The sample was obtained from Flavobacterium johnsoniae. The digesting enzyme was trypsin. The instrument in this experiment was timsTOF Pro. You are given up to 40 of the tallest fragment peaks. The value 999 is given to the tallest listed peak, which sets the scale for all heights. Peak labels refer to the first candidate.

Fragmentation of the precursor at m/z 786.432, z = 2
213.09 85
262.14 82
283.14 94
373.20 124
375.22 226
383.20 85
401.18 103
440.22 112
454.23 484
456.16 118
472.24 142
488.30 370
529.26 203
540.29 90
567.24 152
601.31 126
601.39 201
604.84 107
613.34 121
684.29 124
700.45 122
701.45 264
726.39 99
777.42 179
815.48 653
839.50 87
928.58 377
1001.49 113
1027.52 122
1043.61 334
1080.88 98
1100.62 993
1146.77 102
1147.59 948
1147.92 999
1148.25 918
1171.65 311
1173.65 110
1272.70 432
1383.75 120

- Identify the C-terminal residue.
  Lysine, K.

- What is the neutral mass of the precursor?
  From (m/z − 1.00728) × 2 we get 1570.849 Da.

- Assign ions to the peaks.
  y2 +DK = 262.14, y3 +L = 375.22, y4 +L = 488.30, y5 +L = 601.39, y6 +V = 700.45, y7 +D = 815.48, y8 +I = 928.58, y9 +D = 1043.61, y10 +G = 1100.62, y11 +A = 1171.65, y12 +T = 1272.70, b5 = 472.24, b6 +G = 529.26, y13-18 = 1383.75, b4-18 = 383.20, b5-18 = 454.23, precursor-18(2+) = 777.42

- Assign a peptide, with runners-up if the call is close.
  - AVETAGDIDVLLLDK: very strong